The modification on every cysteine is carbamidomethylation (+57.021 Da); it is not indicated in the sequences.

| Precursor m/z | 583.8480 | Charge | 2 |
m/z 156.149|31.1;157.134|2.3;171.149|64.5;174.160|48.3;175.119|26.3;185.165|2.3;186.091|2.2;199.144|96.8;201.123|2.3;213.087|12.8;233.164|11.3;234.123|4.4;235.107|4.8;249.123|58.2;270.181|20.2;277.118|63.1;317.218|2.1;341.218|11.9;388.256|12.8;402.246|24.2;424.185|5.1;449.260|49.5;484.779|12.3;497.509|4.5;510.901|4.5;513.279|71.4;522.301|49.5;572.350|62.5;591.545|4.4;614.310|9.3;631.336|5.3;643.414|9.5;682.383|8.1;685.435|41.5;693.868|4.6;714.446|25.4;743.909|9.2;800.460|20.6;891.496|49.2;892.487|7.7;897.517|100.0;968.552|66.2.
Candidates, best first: {"VVAPN[Deamidated]LGIAVGR": "99%"}
Error: -0.4 ppm
Intensity explained: 54%
Cleavages seen: 7 of 11
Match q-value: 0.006
Order not fixed by the main ion series: G7-I8, A9-G11
Identified fragments:
| m/z | ion |
|---|---|
| 175.12 | y1 |
| 402.25 | y4 |
| 572.35 | y6 |
| 685.44 | y7 |
| 800.46 | y8 |
| 897.52 | y9 |
| 449.26 | y9++ |
| 968.55 | y10 |
| 484.78 | y10++ |
| 199.14 | b2 |
| 270.18 | b3 |
| 171.15 | a2 |
| 213.09 | int. PN[Deamidated] |
| 341.22 | int. GIAV |

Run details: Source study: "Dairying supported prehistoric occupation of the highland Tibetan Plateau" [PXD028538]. Conditions of this sample: extract: SP3 protein extraction, tryptic peptides. Digestion was done with trypsin. Acquired on Q Exactive.